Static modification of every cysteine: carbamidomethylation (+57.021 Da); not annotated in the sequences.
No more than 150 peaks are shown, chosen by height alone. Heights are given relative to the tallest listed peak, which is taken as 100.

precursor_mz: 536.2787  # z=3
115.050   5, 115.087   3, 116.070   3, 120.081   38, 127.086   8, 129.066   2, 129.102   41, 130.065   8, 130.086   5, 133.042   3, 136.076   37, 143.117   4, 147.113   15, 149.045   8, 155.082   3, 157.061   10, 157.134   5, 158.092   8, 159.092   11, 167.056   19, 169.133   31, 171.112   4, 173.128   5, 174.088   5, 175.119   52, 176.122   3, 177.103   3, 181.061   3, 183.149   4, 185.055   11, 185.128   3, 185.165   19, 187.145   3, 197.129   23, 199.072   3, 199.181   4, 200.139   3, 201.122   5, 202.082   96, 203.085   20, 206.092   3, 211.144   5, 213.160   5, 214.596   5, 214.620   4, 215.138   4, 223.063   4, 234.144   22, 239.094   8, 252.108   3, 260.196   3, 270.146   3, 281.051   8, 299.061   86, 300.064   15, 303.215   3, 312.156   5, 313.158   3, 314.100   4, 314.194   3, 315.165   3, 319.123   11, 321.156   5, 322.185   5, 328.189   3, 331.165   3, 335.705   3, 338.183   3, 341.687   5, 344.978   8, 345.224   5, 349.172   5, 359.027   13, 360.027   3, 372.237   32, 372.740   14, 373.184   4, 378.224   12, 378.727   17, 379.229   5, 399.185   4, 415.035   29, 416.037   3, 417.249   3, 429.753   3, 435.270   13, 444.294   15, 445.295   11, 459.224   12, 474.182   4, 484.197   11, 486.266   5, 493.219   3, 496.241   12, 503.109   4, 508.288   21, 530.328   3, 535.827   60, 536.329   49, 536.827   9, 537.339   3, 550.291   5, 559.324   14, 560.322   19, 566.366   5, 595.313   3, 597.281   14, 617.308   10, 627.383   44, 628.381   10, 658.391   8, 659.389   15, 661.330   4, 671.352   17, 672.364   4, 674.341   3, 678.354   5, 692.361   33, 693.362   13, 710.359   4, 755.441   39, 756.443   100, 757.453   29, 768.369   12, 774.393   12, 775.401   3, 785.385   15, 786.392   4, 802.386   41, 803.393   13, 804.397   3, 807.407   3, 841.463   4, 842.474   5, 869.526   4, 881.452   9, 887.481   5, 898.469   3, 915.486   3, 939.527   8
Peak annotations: 147.113 -> y1 | 234.144 -> y2 | 349.172 -> y3 | 496.241 -> y4 | 595.313 -> y5 | 692.361 -> y6 | 373.184 -> b3 | 486.266 -> b4 | 617.308 -> b5 | 802.386 -> b7 | 129.102 -> y1-H2O | 130.086 -> y1-NH3 | 331.165 -> y3-H2O | 774.393 -> a7 | 120.081 -> immonium F | 693.362 -> y6 isotope | 775.401 -> a7 isotope | 803.393 -> b7 isotope | 804.397 -> b7 2nd isotope
Leading candidate: SREIMQGIPVFDSK [high]
PTMs: none | Chemical formula: C70H115N19O22S | Monoisotopic mass: 1605.8185 Da | Mass error: -2.6 ppm | Intensity explained: 16% | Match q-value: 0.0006 | From protein: Sideroflexin-1 (DPMN_168174, A0A9D4IVP2) | Residues: 27-40 | Taxon: Dreissena polymorpha | Measured neutral mass: 1605.814 Da

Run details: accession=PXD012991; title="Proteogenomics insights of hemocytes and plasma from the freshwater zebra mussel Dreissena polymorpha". This one is from Dreissena polymorpha. The protein sample was treated with trypsin for digestion. Instrument: Q Exactive.